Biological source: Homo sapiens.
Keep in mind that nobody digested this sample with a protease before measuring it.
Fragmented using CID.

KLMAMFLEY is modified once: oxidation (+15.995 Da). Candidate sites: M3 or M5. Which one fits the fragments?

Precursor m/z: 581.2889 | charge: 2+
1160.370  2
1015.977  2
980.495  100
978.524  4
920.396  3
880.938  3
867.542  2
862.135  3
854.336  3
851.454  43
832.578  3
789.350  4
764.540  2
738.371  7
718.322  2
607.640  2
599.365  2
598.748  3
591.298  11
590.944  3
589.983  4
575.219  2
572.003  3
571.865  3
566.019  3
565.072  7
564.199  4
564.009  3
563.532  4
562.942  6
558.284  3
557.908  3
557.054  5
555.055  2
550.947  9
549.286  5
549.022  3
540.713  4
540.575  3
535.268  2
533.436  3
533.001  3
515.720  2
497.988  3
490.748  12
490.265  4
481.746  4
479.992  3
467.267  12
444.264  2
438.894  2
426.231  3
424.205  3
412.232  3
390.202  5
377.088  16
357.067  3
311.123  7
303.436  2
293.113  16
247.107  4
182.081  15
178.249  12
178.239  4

It is M5, and not M3, that fits b(4) at 444.264, y(5) at 718.322 and y(6) at 789.350. The modification sits at M5, so the peptide is KLMAM(+15.99)FLEY.

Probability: 99%
Ion assignments:
182.081,y(1)
311.123,y(2)
424.205,y(3)
718.322,y(5)
789.350,y(6)
920.396,y(7)
444.264,b(4)
591.298,b(5)
738.371,b(6)
851.454,b(7)
426.231,b(7)++
980.495,b(8)
490.748,b(8)++
293.113,y(2)-H2O
481.746,b(8)-H2O++
549.286,precursor-CH4SO++
390.202,FLE internal